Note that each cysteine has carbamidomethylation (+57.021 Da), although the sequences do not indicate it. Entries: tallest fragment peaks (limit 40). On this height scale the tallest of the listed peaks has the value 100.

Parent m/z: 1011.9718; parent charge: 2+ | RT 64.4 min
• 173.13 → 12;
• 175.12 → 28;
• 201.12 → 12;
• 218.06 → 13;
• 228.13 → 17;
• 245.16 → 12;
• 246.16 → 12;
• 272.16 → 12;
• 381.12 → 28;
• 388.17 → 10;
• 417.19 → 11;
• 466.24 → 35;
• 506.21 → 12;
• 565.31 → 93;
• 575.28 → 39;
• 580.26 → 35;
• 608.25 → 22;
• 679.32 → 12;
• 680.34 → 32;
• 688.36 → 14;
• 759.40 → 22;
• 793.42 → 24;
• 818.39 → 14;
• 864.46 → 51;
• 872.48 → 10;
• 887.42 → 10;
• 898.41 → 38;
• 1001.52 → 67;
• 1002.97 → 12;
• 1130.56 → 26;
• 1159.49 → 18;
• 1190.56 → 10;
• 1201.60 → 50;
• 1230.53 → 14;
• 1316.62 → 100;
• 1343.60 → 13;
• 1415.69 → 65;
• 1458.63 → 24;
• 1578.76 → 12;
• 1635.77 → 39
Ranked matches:
1) GGICGYVDAEHALDVGYAR, near certain, 99%
Modified residues: only the fixed ones
Calculated monoisotopic mass: 2021.9265 Da
Intensity explained: 83%
Measured neutral mass: 2021.929 Da
Fragment ions: 1316.62 -> y12, 565.31 -> y5, 1001.52 -> y9, 1415.69 -> y13, 864.46 -> y8, 1201.60 -> y11, 1635.77 -> y15, 898.41 -> y16^2+, 580.26 -> a6, 466.24 -> y4, 680.34 -> y6, 381.12 -> int(CGY), 175.12 -> y1, 1130.56 -> y10, 793.42 -> y7, 1458.63 -> b14, 608.25 -> b6, 1159.49 -> b11, 228.13 -> b3, 1230.53 -> b12, 818.39 -> y15^2+, 218.06 -> int(CG), 1343.60 -> b13, 1578.76 -> y14, 246.16 -> y2, 1002.97 -> prec-H2O^2+, 388.17 -> b4

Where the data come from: The biological source of the sample is Myxococcus xanthus DK 1622. The sample: strain: DK1622 derivative. Proteins were digested with trypsin. Mass spectrometer: Q Exactive.